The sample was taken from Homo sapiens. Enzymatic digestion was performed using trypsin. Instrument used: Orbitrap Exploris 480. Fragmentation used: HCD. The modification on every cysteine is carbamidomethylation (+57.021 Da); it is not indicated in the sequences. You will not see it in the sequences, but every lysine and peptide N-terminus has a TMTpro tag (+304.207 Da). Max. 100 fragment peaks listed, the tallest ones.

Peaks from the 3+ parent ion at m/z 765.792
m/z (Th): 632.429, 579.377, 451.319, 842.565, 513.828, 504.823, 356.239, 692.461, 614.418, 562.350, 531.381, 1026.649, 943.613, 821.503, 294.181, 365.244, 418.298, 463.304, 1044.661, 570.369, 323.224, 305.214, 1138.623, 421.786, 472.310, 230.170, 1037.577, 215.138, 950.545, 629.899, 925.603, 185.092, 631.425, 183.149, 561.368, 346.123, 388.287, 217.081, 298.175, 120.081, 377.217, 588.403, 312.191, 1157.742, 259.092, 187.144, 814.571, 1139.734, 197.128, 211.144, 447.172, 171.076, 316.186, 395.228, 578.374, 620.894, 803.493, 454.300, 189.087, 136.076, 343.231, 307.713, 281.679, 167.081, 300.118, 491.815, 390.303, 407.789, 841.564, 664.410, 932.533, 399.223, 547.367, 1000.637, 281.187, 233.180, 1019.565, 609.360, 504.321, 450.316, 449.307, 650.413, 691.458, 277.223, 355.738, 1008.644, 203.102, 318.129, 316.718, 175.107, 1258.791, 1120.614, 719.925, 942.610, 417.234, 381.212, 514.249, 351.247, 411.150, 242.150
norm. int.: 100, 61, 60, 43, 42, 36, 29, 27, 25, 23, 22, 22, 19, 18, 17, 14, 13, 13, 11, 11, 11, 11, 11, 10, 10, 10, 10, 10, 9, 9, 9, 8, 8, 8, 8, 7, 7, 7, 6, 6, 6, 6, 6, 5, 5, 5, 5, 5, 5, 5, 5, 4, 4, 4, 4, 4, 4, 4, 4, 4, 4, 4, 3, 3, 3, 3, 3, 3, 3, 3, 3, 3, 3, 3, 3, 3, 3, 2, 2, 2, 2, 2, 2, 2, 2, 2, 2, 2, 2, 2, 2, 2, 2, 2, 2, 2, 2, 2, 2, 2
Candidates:
* LLTPITTLTSEQ[+0.9840]IQK - very strong
Elemental formula: C91[13C]14H181N19[15N]4O32
Bonds covered: 13 of 14
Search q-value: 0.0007
Protein's organism: Homo sapiens
Stretches of unproven order: P4-I5
Ion assignments: 632.429 is b3+; 579.377 is y2+; 451.319 is y1+; 842.565 is b5+; 692.461 is y3+; 614.418 is b3-H2O+; 562.350 is y2-NH3+; 531.381 is b2+; 1026.649 is b7-H2O+; 943.613 is b6+; 821.503 is y4+; 294.181 is internal LTP-H2O; 418.298 is b1+; 1044.661 is b7+; 305.214 is whole tag; 1138.623 is y7+; 1037.577 is y6+; 215.138 is internal LT; 950.545 is y5+; 925.603 is b6-H2O+; 185.092 is internal TT-H2O; 183.149 is internal PI-CO; 561.368 is y2-H2O+; 346.123 is internal SEQ[+0.9840]; 217.081 is internal SE; 298.175 is internal ITT-H2O; 312.191 is internal LTP; 1157.742 is b8+; 259.092 is internal EQ[+0.9840]; 187.144 is internal LT-CO; 814.571 is a5+; 1139.734 is b8-H2O+; 197.128 is internal LT-H2O; 211.144 is internal PI; 447.172 is internal TSEQ[+0.9840]; 171.076 is internal TS-H2O; 316.186 is internal ITT; 803.493 is y4-H2O+; 189.087 is internal TS; 281.679 is y2-NH3++; 300.118 is internal TSE-H2O; 390.303 is a1+; 932.533 is y5-H2O+; 1019.565 is y6-H2O+; 203.102 is internal TT; 318.129 is internal TSE; 175.107 is internal TT-CO; 1258.791 is b9+; 1120.614 is y7-H2O+; 417.234 is internal TTLT; 242.150 is internal IQ